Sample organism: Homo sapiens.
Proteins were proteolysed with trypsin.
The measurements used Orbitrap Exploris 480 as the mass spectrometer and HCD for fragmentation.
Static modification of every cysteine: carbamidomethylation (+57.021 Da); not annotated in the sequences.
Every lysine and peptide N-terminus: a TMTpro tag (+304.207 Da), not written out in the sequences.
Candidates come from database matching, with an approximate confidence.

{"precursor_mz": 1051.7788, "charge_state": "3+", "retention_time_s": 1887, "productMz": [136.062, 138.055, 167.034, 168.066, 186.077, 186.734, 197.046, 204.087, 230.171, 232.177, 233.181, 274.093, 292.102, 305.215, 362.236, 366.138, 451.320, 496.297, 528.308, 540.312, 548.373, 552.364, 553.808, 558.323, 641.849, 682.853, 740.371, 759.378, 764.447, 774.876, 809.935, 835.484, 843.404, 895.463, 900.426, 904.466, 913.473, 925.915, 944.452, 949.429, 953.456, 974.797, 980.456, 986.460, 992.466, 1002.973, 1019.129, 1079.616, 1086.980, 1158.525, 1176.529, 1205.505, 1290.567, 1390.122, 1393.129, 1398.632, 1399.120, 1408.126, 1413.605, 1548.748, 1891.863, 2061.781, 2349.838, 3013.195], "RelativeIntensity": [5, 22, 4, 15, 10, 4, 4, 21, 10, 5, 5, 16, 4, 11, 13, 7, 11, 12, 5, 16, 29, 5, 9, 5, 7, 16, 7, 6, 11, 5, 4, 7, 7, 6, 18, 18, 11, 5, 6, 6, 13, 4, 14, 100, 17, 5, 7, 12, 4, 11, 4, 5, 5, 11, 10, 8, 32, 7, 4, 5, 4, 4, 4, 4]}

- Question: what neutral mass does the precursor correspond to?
  3152.315 Da, from (m/z − 1.00728) × 3.

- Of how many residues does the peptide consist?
  Residue count: 21.

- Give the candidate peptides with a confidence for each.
  GPS[+79.9663]QEEEDNHS[+79.9663]DEEDRASEPK - 99%

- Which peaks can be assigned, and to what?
  305.22 → cleaved tag
362.24 → b(1)+
451.32 → y(1)+
496.30 → y(6)++
528.31 → b(3)-H3PO4+
548.37 → y(2)+
553.81 → y(7)++
682.85 → y(9)++
740.37 → y(10)++
764.45 → y(4)+
774.88 → y(11)-H3PO4++
835.48 → y(5)+
843.40 → y(12)-H3PO4++
900.43 → y(13)-H3PO4++
1086.98 → y(16)-H3PO4++
1158.53 → b(8)-H3PO4+
1548.75 → y(11)-H3PO4+

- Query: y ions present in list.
  y1, y2, y4, y5, y6, y7, y9 and y10.

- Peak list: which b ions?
  b1.

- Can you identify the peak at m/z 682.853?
  The annotation at m/z 682.853 is y(9)++, which stands for the last 9 residues (EEDRASEPK), charge 2+.